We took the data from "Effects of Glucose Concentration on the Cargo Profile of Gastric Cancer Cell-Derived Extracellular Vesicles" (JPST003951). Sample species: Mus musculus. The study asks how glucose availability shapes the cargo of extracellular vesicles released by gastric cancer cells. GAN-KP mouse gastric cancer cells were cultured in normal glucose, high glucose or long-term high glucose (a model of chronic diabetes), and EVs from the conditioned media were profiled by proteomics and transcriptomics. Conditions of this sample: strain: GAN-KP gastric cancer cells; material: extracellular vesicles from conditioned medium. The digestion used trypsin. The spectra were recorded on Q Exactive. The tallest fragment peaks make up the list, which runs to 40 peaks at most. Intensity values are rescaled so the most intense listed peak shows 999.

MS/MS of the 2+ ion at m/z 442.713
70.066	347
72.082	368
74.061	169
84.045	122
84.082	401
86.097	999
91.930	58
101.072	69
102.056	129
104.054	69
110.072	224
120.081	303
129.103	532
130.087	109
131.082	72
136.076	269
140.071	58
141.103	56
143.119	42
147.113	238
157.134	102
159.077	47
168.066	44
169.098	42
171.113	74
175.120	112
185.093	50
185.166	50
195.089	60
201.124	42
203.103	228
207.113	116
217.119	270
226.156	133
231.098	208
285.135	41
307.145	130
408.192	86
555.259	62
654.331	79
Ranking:
1. TEVFTC[Carbamidomethyl]K 99%
Calculated monoisotopic mass: 883.4110 Da | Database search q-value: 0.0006 | Protein's organism: Mus musculus | Observed mass: 883.411 Da
Marked peaks: 147.113 [y1], 307.145 [y2], 408.192 [y3], 555.259 [y4], 654.331 [y5], 231.098 [b2], 129.103 [y1-H2O], 130.087 [y1-NH3], 74.061 [a1], 203.103 [a2], 72.082 [immonium V], 84.045 [immonium E-H2O], 84.082 [immonium K-NH3], 102.056 [immonium E], 120.081 [immonium F]